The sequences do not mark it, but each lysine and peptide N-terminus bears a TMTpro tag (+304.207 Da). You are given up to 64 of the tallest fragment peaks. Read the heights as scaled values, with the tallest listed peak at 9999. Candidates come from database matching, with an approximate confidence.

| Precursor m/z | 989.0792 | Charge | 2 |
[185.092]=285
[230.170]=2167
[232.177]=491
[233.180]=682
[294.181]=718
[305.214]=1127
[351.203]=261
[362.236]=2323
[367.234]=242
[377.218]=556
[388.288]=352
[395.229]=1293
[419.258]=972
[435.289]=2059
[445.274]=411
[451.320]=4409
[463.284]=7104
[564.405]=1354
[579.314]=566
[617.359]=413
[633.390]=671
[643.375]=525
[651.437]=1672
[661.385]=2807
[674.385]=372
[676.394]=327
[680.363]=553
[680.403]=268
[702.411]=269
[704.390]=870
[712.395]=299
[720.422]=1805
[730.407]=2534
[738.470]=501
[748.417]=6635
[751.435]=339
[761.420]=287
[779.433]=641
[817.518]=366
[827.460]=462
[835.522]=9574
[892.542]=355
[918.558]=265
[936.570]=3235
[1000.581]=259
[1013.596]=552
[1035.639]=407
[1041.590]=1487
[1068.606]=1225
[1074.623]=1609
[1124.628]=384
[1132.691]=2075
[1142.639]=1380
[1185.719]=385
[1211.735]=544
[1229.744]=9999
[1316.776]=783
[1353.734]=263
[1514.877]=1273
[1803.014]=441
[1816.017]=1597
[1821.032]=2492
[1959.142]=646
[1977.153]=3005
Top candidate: GTPTSPPVTPSSLK
Posterior probability: 99%
Could also be: none in contention
Modifications: only the fixed ones | Molecular formula: C76[13C]14H151N17[15N]4O27 | Calculated monoisotopic mass: 1976.1439 Da | Matched intensity: 79% | Bond coverage: 12 of 13 | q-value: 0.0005 | Source protein: Nascent polypeptide-associated complex subunit alpha, muscle-specific form (NACA, E9PAV3) | Position in protein: 1635-1648 | Neutral mass: 1976.144 Da | Residues whose order the peaks leave open: P3-T4
Annotated peaks: 185.092 (internal SP), 294.181 (internal PPV), 305.214 (cleaved tag), 362.236 (b1), 395.229 (internal PPVT), 435.289 (a2), 445.274 (b2-H2O), 451.320 (y1), 463.284 (b2), 564.405 (y2), 579.314 (internal PTSPPV), 633.390 (a4), 643.375 (b4-H2O), 651.437 (y3), 661.385 (b4), 720.422 (a5), 730.407 (b5-H2O), 738.470 (y4), 748.417 (b5), 817.518 (y5-H2O), 827.460 (b6-H2O), 835.522 (y5), 918.558 (y6-H2O), 936.570 (y6), 1013.596 (a8), 1035.639 (y7), 1041.590 (b8), 1124.628 (b9-H2O), 1132.691 (y8), 1142.639 (b9), 1211.735 (y9-H2O), 1229.744 (y9), 1316.776 (y10), 1514.877 (y12), 1977.153 (prec)

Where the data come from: Sample organism: Homo sapiens. The digest was prepared with trypsin. Recorded on Q Exactive HF-X. The peak lists were processed by MaxQuant, which moves fragments of known charge to their 1+ m/z.